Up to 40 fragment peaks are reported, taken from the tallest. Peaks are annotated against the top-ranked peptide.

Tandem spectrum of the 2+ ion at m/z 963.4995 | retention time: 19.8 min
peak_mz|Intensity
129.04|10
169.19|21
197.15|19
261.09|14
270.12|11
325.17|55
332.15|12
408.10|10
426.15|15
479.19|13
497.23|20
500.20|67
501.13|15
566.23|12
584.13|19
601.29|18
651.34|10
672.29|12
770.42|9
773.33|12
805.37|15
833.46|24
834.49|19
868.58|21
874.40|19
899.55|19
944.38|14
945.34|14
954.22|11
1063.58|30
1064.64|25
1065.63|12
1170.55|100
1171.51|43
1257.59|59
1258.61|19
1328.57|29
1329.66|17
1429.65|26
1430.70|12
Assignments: y3 +GGK 261.09, y4 +A 332.15, y6 +PA 500.20, y7 +T 601.29, y8 +A 672.29, y9 +T 773.33, y10 +T 874.40, y13 +PAQ 1170.55, y14 +S 1257.59, y15 +A 1328.57, y16 +T 1429.65, b3 +TAP 270.12, b5 +VQ 497.23, y1-H2O 129.04, y17-H2O^2 770.42, y19-H2O^2 868.58, b5-H2O 479.19, b7-H2O 651.34, y6+i 501.13, y13+i 1171.51, y14+i 1258.61, y15+i 1329.66, y16+i 1430.70
Suggested sequence: TAPVQTASPAQTTATPAAGGK (99%)
Modifications: none
Elemental formula: C81H136N24O30
Calculated monoisotopic mass: 1924.9854 Da
Mass error: -0.5 ppm
Matched intensity: 63%
Bonds covered: 12 of 20
Precursor neutral mass: 1924.984 Da
Cleavage: one end was not made by the enzyme
Residues the ladder does not order: T1-P3, V4-Q5, P9-Q11, P16-A17, G19-K21

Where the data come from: Peptides were produced with trypsin as the protease. For these measurements the instrument was Orbitrap Fusion and fragmentation was done by HCD. Expect fragment mass errors of up to 0.5 m/z.